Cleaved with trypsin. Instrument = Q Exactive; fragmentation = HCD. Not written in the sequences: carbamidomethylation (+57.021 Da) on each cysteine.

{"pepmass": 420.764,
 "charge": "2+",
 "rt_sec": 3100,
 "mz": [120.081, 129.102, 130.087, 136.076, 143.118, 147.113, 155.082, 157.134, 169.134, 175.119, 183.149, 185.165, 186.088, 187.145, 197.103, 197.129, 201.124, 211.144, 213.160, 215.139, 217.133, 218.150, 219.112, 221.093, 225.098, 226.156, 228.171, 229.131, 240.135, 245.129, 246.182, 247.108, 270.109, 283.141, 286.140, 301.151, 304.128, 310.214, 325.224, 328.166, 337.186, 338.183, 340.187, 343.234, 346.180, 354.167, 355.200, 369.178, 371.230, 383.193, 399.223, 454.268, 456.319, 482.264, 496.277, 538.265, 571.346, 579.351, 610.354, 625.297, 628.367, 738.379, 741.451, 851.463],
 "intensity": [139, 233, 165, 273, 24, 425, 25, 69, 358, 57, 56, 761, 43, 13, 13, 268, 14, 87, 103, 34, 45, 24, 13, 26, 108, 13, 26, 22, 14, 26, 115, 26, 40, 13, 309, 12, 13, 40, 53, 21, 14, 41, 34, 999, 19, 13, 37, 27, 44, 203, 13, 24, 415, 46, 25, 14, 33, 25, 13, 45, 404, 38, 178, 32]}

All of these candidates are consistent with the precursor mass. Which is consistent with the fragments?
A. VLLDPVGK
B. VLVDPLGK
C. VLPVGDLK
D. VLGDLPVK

D (VLGDLPVK). Matches (b and y ions) = 5 for A, 5 for B, 6 for C and 9 for D.

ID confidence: 99%
Ion assignments:
m/z 147.11: y1
m/z 246.18: y2
m/z 343.23: y3
m/z 456.32: y4
m/z 571.35: y5
m/z 628.37: y6
m/z 741.45: y7
m/z 371.23: y7^2+
m/z 213.16: b2
m/z 129.10: y1-H2O
m/z 130.09: y1-NH3
m/z 228.17: y2-H2O
m/z 325.22: y3-H2O
m/z 610.35: y6-H2O
m/z 185.17: a2
m/z 169.13: internal PV-CO
m/z 183.15: internal LP-CO
m/z 197.13: internal PV
m/z 211.14: internal LP
m/z 286.14: internal LGD
m/z 310.21: internal LPV
m/z 383.19: internal GDLP
m/z 399.22: internal LGDL